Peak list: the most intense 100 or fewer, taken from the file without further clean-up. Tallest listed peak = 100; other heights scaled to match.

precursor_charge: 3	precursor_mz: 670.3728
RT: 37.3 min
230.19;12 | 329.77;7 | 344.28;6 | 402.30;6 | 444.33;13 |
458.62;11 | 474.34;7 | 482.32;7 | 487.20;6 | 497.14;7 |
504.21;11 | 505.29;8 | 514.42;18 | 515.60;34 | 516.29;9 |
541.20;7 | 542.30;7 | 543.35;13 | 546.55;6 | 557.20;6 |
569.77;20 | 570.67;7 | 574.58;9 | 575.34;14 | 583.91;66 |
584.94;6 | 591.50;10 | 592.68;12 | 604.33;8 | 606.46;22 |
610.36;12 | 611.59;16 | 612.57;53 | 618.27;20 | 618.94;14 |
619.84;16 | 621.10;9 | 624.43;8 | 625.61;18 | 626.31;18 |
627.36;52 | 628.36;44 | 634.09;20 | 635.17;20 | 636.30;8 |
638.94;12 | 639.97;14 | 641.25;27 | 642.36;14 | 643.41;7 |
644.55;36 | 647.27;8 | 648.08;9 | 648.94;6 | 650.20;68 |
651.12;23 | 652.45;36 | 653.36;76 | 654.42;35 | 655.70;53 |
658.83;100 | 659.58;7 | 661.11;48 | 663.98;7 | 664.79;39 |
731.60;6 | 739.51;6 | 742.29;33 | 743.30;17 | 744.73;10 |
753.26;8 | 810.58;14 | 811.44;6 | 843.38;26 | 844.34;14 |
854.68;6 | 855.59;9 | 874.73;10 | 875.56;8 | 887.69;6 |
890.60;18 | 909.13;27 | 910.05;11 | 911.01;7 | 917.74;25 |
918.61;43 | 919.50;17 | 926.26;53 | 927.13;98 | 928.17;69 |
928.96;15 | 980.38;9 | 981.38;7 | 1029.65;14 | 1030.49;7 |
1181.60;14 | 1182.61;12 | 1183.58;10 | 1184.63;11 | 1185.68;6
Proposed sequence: (+42.01)-AK(+229.16)SK(+229.16)NHTTHNQSR, probability 99%
Mods: acetylation on the N-terminus, a TMT 6/10/11-plex tag on K2 and a TMT 6/10/11-plex tag on K4; Chemical formula: C78[13C]8H143N27[15N]2O26; Precursor error: -0.1 ppm; Bond coverage: 8 of 12; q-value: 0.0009; Residues the ladder does not order: A1-N5
Identified fragments: 504.21 is y(4) | 641.25 is y(5) | 742.29 is y(6) | 843.38 is y(7) | 980.38 is y(8) | 1029.65 is b(5) | 515.60 is b(5)++ | 583.91 is b(6)++ | 753.26 is b(9)++ | 810.58 is b(10)++ | 874.73 is b(11)++ | 612.57 is b(12)+++ | 487.20 is y(4)-NH3 | 541.20 is b(3)-NH3 | 909.13 is b(12)-H2O++ | 642.36 is y(5) M+1 | 743.30 is y(6) M+1 | 844.34 is y(7) M+1 | 1030.49 is b(5) M+1

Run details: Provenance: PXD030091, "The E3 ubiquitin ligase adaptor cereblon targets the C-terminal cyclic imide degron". The study covers Homo sapiens and Bos taurus. The sample: strain: HEK293T; material: cells. The digestion used trypsin. The instrument was Orbitrap Fusion Lumos, and the fragmentation method was CID. Fragments were measured at unit resolution, so match them within 0.5 m/z.